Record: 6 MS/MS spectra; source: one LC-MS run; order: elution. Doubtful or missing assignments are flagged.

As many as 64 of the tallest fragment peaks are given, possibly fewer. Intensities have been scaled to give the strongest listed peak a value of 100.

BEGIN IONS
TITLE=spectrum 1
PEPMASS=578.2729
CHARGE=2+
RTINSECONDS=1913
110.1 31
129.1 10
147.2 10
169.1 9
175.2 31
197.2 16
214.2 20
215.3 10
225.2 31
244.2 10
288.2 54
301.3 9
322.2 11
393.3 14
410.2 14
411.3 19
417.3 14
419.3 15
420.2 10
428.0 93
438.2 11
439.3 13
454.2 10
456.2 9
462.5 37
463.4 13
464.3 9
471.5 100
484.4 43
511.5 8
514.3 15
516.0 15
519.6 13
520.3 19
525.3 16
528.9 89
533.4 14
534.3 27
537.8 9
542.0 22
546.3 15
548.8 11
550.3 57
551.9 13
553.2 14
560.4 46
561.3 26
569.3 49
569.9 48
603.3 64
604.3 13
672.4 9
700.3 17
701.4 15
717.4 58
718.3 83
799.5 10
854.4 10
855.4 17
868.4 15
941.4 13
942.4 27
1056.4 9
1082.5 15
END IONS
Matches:
1. VNSHN(+0.98)GEELR - confident
Calculated monoisotopic mass: 1154.5316 Da | Error: -0.3 ppm | Intensity explained: 40% | Bond coverage: 9 of 9
Fragment matches: 528.9 -> y9++ | 718.3 -> y6 | 603.3 -> y5 | 288.2 -> y2 | 569.3 -> precursor-H2O++ | 175.2 -> y1 | 110.1 -> immonium H | 942.4 -> y8 | 214.2 -> b2 | 700.3 -> y6-H2O | 855.4 -> y7 | 525.3 -> a5 | 197.2 -> b2-NH3 | 546.3 -> y4 | 868.4 -> b8 | 410.2 -> a4 | 417.3 -> y3 | 553.2 -> b5 | 604.3 -> y5 isotope | 438.2 -> b4 | 1056.4 -> y9 | 301.3 -> b3

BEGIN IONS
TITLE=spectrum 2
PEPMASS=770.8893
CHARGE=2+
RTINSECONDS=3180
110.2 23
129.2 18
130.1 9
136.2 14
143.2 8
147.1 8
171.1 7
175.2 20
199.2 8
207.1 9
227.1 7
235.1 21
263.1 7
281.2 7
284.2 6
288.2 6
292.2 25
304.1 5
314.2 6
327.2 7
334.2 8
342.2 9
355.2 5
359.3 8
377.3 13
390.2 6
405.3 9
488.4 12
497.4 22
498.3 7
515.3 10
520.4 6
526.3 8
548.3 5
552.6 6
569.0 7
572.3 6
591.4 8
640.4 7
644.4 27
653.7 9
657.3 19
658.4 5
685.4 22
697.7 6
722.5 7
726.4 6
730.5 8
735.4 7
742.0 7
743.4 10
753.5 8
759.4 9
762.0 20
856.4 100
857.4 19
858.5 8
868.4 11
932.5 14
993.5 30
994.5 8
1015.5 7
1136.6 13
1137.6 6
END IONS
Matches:
1. AYGIE(+14.02)HPDEGVALR - fairly confident
Calculated monoisotopic mass: 1539.7682 Da | Error: -2.7 ppm | Intensity explained: 65% | Bond coverage: 12 of 13
Fragment matches: 856.4 -> y8 | 993.5 -> y9 | 644.4 -> y6 | 292.2 -> b3 | 110.2 -> immonium H | 685.4 -> b6 | 497.4 -> y9++ or y5-H2O | 235.1 -> b2 | 175.2 -> y1 | 762.0 -> precursor-H2O++ | 857.4 -> y8 isotope | 657.3 -> a6 | 136.2 -> immonium Y | 377.3 -> a4 | 1136.6 -> y10 | 488.4 -> y9-H2O++ | 515.3 -> y5 | 405.3 -> b4 | 207.1 -> a2 | 342.2 -> y3-NH3 | 759.4 -> y7 | 359.3 -> y3 | 994.5 -> y9 isotope | 569.0 -> y10++ | 735.4 -> y13++ | 1137.6 -> y10 isotope | 288.2 -> y2 | 520.4 -> a5 | 548.3 -> b5

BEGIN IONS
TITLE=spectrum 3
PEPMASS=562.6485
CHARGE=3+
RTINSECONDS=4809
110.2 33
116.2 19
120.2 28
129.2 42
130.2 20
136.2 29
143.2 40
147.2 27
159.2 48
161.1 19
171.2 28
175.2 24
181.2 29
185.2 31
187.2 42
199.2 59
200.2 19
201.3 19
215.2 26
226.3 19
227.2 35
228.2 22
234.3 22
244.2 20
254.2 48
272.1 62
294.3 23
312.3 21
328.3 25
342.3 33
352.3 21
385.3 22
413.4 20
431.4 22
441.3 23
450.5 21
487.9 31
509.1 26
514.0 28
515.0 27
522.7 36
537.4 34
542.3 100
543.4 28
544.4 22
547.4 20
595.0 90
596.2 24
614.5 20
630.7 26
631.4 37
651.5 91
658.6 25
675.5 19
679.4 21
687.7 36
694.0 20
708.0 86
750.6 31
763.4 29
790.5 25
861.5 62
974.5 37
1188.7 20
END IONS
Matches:
1. (+42.01)-TQLIDVIADKAELSK - fairly confident
Calculated monoisotopic mass: 1684.9247 Da | Error: -0.6 ppm | Intensity explained: 36% | Bond coverage: 11 of 14
Fragment matches: 651.5 -> y12++ | 595.0 -> y11++ | 708.0 -> y13++ | 861.5 -> y8 | 272.1 -> b2 | 129.2 -> y1-H2O | 974.5 -> y9 | 537.4 -> y10++ | 487.9 -> y9++ | 147.2 -> y1 | 790.5 -> y7 | 431.4 -> y8++ | 234.3 -> y2 | 385.3 -> b3 | 547.4 -> y5 | 413.4 -> b7++ | 1188.7 -> y11 | 244.2 -> a2 | 675.5 -> y6

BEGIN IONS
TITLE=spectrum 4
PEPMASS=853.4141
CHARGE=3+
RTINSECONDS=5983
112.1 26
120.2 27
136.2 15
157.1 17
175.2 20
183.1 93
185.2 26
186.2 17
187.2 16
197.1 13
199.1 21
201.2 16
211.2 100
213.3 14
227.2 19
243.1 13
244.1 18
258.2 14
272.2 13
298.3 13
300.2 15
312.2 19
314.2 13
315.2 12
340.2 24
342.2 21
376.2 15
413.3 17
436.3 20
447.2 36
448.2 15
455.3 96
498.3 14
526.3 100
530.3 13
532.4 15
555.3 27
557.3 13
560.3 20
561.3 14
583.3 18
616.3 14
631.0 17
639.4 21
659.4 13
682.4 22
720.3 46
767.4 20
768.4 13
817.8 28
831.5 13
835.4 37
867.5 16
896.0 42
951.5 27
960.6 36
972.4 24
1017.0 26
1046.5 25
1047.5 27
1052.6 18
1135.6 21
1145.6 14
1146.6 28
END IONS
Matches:
1. (+26.02)-LAEDALEGVTGLVEYHDHFNRF - fairly confident
Calculated monoisotopic mass: 2557.2238 Da | Error: -1.3 ppm | Intensity explained: 55% | Bond coverage: 15 of 21
Fragment matches: 211.2 -> b2 | 526.3 -> b5 | 455.3 -> b4 | 183.1 -> a2 | 720.3 -> y5 | 896.0 -> y15++ | 835.4 -> y6 | 960.6 -> y16++ | 120.2 -> immonium F | 112.1 -> a1 | 1017.0 -> y17++ | 972.4 -> y7 | 340.2 -> b3 | 682.4 -> y10++ | 639.4 -> b6 | 1135.6 -> y8 | 767.4 -> y12++ | 436.3 -> y3 | 312.2 -> a3 | 1052.6 -> y18++ | 583.3 -> y4 | 867.5 -> y14++ | 136.2 -> immonium Y | 498.3 -> a5

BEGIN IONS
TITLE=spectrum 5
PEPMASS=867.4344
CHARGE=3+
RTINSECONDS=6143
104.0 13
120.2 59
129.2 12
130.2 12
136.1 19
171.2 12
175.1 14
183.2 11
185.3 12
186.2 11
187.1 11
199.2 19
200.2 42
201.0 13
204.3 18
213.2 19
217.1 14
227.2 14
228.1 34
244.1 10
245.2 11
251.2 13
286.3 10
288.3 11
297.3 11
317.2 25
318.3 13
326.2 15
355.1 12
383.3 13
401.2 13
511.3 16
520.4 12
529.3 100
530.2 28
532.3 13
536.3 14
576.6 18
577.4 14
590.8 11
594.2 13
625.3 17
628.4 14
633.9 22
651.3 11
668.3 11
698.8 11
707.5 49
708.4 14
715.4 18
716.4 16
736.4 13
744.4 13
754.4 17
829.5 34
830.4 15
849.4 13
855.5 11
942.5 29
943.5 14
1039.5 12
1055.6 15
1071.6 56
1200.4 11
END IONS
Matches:
1. N(+0.98)IMEAHGLTNANFMIINSVPDLGK - doubtful
2. NIMEAHGLTN(+0.98)ANFMIINSVPDLGK - doubtful
3. NIMEAHGLTNANFMIIN(+0.98)SVPDLGK - doubtful
4. NIMEAHGLTNAN(+0.98)FMIINSVPDLGK - doubtful
Fragment matches under the best match: 529.3 -> y5 | 120.2 -> immonium F | 829.5 -> y8 | 942.5 -> y9 | 530.2 -> y5 isotope | 317.2 -> y3 | 715.4 -> y7 | 204.3 -> y2 | 754.4 -> b7 | 625.3 -> b12-H2O++ | 511.3 -> y5-H2O | 1055.6 -> y10 | 830.4 -> y8 isotope | 628.4 -> y6 | 849.4 -> b8-H2O | 104.0 -> immonium M | 532.3 -> a5 | 129.2 -> y1-H2O | 187.1 -> y2-NH3

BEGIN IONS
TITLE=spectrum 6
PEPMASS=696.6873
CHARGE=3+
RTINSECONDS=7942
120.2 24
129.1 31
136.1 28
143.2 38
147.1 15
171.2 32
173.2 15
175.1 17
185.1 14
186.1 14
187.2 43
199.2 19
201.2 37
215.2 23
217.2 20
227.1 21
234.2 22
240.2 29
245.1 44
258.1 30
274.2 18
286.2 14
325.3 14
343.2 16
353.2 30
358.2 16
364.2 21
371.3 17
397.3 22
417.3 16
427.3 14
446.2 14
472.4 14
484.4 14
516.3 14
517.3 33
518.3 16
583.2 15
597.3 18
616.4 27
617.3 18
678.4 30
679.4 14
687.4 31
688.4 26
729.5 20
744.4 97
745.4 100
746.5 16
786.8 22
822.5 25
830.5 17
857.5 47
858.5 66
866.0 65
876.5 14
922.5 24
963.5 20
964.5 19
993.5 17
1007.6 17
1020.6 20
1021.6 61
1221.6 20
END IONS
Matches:
1. (+42.01)-SDLSADINEHLIVELYSK - fairly confident
Calculated monoisotopic mass: 2087.0423 Da | Error: -1.1 ppm | Intensity explained: 33% | Bond coverage: 10 of 17
Fragment matches: 744.4 -> b7 | 858.5 -> b8 | 866.0 -> y15++ | 245.1 -> b2 | 129.1 -> y1-H2O | 136.1 -> immonium Y | 822.5 -> y14++ | 922.5 -> y16++ | 397.3 -> y3 | 234.2 -> y2 | 227.1 -> b2-H2O | 729.5 -> y12++ | 217.2 -> a2 or y2-NH3 | 199.2 -> y3++ | 358.2 -> b3 | 147.1 -> y1 | 427.3 -> b4-H2O | 516.3 -> b5

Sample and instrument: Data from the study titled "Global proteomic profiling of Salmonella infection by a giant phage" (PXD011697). Taxonomy: Salmonella phage SPN3US. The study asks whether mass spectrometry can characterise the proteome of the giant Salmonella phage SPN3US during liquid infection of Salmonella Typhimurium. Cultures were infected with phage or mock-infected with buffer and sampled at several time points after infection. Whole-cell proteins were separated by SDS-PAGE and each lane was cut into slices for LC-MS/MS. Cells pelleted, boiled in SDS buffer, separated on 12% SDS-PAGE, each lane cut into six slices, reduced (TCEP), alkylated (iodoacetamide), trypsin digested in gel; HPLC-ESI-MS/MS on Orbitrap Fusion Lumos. Experimental condition: material: cells; medium: M9CA medium with glucose. Protein digestion was performed with trypsin. Data acquired on Orbitrap Fusion Lumos. Fragments were measured at unit resolution, so match them within 0.5 m/z.